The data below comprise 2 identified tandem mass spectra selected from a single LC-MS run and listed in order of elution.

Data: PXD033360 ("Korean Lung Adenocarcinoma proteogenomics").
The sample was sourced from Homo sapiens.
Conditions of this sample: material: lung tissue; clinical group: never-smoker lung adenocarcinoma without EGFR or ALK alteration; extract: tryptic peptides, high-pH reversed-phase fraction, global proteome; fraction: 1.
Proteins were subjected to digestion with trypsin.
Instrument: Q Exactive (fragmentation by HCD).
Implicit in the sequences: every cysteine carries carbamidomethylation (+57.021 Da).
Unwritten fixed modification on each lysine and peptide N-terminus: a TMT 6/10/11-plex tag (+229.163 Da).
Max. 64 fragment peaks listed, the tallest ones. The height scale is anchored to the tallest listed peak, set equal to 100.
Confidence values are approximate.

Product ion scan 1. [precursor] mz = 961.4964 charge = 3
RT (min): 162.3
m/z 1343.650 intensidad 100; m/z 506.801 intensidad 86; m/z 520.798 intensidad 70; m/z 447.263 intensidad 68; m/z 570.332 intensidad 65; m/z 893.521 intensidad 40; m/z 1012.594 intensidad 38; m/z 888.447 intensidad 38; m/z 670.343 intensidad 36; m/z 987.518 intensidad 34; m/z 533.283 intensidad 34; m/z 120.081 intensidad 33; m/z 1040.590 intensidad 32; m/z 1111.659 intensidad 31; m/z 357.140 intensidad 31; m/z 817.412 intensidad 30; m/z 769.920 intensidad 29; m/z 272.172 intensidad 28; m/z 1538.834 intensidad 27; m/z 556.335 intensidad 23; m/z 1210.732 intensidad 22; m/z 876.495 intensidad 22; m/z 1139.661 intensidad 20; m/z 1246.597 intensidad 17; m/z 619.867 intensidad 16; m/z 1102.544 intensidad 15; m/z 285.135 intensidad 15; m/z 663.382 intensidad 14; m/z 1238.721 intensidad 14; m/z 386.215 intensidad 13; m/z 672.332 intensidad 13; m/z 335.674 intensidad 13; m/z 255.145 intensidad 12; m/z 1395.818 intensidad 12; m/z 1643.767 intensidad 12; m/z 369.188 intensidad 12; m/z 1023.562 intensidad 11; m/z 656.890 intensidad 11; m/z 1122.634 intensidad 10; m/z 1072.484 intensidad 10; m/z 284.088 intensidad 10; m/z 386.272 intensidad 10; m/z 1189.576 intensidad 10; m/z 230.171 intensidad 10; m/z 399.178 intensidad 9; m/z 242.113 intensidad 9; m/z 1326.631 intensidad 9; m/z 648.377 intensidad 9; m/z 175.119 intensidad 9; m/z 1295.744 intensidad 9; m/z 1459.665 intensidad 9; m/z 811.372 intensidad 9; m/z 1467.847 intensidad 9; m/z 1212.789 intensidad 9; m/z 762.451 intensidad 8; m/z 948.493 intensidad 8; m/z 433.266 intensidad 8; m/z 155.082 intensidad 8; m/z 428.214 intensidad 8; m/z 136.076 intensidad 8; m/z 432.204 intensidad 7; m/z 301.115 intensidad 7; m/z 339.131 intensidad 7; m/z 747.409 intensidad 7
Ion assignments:
imm(F) 120.081
int(PG) 155.082
y1 175.119
whole tag 230.171
int(PGS) 242.113
y2-NH3 255.145
y2 272.172
int(FH) 285.135
int(GQD) 301.115
y5++ 335.674
int(DPGS) 357.140
y3-NH3 369.188
y3 386.215
b1 386.272
int(HFN) 399.178
int(FHF) 432.204
b5++ 447.263
b6++ 520.798
y4 533.283
b7++ 570.332
b8++ 619.867
b9++ 648.377
b3-NH3 663.382
y5 670.343
y12++ 672.332
b4-NH3 762.451
b11++ 769.920
y6 817.412
b5-NH3 876.495
y7 888.447
b5 893.521
y8 987.518
a6 1012.594
b6-NH3 1023.562
b6 1040.590
y9 1102.544
a7 1111.659
b7-NH3 1122.634
b7 1139.661
y10 1189.576
a8 1210.732
b8 1238.721
y11 1246.597
b9 1295.744
y12-NH3 1326.631
y12 1343.650
b11 1538.834
y15 1643.767
Likeliest peptide: RFFVNFVVGQDPGSDVAFHFNPR with an M+1 precursor (0.99)

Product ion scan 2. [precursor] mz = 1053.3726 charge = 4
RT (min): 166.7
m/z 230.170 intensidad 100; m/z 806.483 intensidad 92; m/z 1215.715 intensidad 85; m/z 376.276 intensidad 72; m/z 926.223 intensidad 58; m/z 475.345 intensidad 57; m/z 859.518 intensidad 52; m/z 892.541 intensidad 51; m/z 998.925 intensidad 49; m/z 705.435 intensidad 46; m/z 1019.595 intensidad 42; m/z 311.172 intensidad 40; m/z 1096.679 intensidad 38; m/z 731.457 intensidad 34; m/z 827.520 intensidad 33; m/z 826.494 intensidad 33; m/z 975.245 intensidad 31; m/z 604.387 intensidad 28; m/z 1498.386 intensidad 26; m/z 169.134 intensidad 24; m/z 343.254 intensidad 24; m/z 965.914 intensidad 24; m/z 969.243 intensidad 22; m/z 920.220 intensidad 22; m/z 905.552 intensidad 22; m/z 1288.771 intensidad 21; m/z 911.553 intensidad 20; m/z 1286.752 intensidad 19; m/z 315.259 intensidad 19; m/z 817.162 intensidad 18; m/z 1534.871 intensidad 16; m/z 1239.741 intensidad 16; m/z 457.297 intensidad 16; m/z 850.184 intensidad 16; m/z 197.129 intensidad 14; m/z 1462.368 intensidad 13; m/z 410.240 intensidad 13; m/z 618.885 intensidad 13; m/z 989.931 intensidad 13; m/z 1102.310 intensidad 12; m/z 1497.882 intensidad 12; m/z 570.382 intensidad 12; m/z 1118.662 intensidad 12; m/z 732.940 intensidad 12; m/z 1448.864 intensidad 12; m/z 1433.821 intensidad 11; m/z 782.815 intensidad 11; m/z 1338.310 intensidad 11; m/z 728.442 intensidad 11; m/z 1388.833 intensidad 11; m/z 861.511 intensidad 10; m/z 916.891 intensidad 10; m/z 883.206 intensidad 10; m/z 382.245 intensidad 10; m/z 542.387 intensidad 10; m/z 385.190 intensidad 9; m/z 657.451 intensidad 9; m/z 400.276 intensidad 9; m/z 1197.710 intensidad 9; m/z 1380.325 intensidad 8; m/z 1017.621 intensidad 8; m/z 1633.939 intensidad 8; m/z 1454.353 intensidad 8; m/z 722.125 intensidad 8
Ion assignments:
int(VP-CO) 169.134
int(VP) 197.129
whole tag 230.170
int(PVN) 311.172
a1 315.259
b1 343.254
y1 376.276
int(PGMV) 385.190
b2 400.276
int(PVNV) 410.240
b3 457.297
y2 475.345
a4 542.387
b4 570.382
y3 604.387
b11++ 618.885
y4 705.435
b18+++ 731.457
b13++ 732.940
b20+++ 782.815
y5 806.483
b21+++ 826.494
b7 827.520
b22+++ 859.518
b16++ 861.511
b23+++ 892.541
y6 905.552
b24+++ 926.223
b25+++ 975.245
b26+++ 998.925
y7 1019.595
b18++ 1096.679
b29+++ 1102.310
y8 1118.662
y9-H2O 1197.710
y9 1215.715
y10 1286.752
b22++ 1288.771
b23++ 1338.310
b24-NH3++ 1380.325
b24++ 1388.833
y11 1433.821
b25++ 1462.368
b26++ 1497.882
b26++ iso1 1498.386
y12 1534.871
y13 1633.939
Likeliest peptide: IGGIGTVPVGRVETGVLKPGMVVTFAPVNVTTEVK with an M+1 precursor (0.99)